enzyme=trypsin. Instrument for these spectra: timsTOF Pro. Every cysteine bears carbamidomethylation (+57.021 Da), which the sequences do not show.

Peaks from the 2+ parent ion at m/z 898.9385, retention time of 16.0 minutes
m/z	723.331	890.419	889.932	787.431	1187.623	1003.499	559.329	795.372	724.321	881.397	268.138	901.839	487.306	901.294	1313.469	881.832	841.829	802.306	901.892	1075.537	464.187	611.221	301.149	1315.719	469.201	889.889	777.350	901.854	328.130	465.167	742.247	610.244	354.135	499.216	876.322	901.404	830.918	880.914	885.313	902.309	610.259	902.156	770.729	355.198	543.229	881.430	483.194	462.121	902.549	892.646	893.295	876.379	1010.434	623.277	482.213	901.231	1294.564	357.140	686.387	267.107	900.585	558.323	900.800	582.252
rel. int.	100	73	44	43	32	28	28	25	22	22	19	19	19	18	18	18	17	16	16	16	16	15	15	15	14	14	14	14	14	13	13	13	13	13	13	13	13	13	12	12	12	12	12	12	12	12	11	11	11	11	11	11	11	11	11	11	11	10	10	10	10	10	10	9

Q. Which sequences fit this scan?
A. HESQQLASETQALAQR
Confidence: 99%

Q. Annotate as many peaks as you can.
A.
  487.306 y4
  558.323 y5
  686.387 y6
  787.431 y7
  1003.499 y9
  1187.623 y11
  267.107 b2
  354.135 b3
  610.259 b5
  723.331 b6
  881.397 b8
  1010.434 b9
  464.187 b4-H2O
  465.167 b4-NH3
  777.350 b7-NH3
  582.252 a5
  889.932 precursor-H2O 2+
  890.419 precursor-NH3 2+
  301.149 int. TQA

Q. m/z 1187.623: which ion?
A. m/z: 1187.623 | Ion: y11 | Description: the last 11 residues (LASETQALAQR), charge 1+